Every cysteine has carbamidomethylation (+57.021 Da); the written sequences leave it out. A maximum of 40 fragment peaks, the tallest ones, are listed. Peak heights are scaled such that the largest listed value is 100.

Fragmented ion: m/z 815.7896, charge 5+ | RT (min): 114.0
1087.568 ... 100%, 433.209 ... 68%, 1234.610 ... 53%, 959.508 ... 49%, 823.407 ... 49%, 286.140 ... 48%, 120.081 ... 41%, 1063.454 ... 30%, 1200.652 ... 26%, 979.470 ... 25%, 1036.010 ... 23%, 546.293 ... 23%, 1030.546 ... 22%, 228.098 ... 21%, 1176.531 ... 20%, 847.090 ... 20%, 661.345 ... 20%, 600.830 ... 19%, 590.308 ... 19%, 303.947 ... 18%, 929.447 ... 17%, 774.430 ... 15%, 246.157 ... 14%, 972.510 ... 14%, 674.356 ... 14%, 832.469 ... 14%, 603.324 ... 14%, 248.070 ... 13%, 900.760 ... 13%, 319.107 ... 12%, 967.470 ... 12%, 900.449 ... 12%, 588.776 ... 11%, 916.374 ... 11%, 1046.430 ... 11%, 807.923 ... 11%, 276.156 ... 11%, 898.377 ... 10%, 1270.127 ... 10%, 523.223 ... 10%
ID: ANGSLCDPTFILSCAPSNVICSVIFHNRFDYKDEK
Assignment confidence: probable
Molecular formula: C178H272N48O56S3; Monoisotopic mass: 4073.9074 Da; Error: +1.0 ppm; Share of listed intensity explained: 35%; Backbone bonds with an ion: 8 of 34; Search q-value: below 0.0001; Organism: Mus musculus; Precursor neutral mass: 4073.912 Da
Interpreted peaks:
- immonium F, 120.081
- y2, 276.156
- internal SCA, 319.107
- y20+++, 823.407
- y21+++, 847.090
- b9-H2O, 898.377
- y23+++, 929.447
- y15++, 979.470
- y16++, 1036.010
- b10-NH3, 1046.430
- b10, 1063.454
- b11, 1176.531
- y20++, 1234.610
- y21++, 1270.127

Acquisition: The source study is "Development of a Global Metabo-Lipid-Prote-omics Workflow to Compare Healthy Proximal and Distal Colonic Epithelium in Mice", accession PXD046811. Sample species: Mus musculus. Experimental condition: genotype: wild type; health: healthy. Digest: trypsin. Acquisition details: instrument Q Exactive HF-X, fragmentation HCD.